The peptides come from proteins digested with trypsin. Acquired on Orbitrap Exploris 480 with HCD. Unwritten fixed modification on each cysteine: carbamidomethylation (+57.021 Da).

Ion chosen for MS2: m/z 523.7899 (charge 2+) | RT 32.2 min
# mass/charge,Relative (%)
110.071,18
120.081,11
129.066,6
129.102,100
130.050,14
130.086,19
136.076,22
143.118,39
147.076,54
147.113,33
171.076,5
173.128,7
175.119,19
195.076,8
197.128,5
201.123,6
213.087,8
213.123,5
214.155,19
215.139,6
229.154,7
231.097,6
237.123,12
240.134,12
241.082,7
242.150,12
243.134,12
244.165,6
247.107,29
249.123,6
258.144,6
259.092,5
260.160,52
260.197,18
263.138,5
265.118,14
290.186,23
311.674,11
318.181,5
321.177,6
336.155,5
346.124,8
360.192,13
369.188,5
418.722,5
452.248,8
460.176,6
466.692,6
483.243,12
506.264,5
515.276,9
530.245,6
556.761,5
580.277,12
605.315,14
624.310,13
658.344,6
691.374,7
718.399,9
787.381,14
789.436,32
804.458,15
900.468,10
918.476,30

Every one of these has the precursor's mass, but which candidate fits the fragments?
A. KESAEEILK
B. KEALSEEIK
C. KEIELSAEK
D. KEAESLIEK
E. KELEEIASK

KEALSEEIK, choice B. Looking at matched b and y ions, we get 7 for A, 10 for B, 5 for C, 7 for D and 5 for E.

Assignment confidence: near certain
What each peak is: 129.10 (y1-H2O); 130.09 (y1-NH3); 147.11 (y1); 213.12 (b4-NH3^2); 240.13 (b2-H2O); 258.14 (b2); 260.20 (y2); 346.12 (internal-SEE); 515.28 (precursor-NH3^2); 605.32 (y5); 658.34 (b6); 718.40 (y6); 787.38 (b7); 789.44 (y7); 900.47 (b8); 918.48 (y8)